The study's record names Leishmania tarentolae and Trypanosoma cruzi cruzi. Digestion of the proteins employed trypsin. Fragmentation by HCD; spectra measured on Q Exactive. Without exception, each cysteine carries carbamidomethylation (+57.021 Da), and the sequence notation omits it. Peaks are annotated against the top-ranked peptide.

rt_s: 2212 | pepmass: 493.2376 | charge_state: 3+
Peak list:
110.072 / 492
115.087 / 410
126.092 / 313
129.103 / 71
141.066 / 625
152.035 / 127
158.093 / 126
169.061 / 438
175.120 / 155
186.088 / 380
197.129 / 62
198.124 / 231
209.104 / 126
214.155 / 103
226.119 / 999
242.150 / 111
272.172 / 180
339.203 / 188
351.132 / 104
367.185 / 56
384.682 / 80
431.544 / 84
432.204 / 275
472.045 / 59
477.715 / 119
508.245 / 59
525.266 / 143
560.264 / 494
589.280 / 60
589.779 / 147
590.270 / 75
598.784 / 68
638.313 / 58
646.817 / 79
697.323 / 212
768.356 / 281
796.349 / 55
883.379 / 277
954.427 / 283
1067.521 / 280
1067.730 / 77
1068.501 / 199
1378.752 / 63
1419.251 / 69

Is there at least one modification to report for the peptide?
No modifications to list.

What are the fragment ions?
175.120: y(1)
272.172: y(2)
432.204: y(3)
560.264: y(4)
697.323: y(5)
768.356: y(6)
384.682: y(6)^2
883.379: y(7)
954.427: y(8)
477.715: y(8)^2
646.817: y(11)^2
431.544: y(11)^3
186.088: b(2)
589.280: y(10)-H2O^2
589.779: y(10)-NH3^2
169.061: b(2)-NH3
158.093: a(2)
198.124: internal PQ-CO
209.104: internal AH
214.155: internal QL-CO
226.119: internal PQ
242.150: internal QL
339.203: internal PQL
525.266: internal PQLAD
110.072: imm H

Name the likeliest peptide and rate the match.
#1 ANPQLADAHQCPR | 99%